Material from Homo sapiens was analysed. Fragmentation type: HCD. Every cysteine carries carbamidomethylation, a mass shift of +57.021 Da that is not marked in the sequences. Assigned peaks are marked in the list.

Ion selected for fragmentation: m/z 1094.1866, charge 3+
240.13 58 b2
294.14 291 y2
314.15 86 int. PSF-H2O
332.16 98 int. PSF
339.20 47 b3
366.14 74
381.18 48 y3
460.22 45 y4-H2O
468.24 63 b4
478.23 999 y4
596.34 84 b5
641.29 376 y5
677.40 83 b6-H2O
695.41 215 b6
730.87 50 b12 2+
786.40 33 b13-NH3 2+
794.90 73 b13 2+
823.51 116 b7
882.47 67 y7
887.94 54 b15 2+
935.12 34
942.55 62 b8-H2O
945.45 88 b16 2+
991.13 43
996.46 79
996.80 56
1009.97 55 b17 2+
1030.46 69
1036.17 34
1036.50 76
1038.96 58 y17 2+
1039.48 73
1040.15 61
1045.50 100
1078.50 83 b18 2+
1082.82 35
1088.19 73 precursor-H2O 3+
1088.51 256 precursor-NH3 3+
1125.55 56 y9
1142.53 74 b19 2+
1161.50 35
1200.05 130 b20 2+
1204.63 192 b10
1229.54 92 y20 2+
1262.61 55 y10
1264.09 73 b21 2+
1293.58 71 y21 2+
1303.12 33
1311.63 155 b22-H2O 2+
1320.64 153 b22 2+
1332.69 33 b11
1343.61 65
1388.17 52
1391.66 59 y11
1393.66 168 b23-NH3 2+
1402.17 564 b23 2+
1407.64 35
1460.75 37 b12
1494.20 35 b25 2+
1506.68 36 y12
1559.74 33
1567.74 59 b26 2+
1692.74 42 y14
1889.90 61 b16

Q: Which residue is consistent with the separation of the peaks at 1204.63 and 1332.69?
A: Here the gap is 128.06, a match for glutamine (Q) with its residue mass of 128.06.

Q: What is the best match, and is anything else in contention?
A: (-17.03)-QKVEKVKHEDQQQGEDEHQDKIYPSFQ
Assignment confidence: near certain, 99%

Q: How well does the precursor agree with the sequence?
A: From the calculated m/z, 1094.1884, an error of -1.6 ppm follows.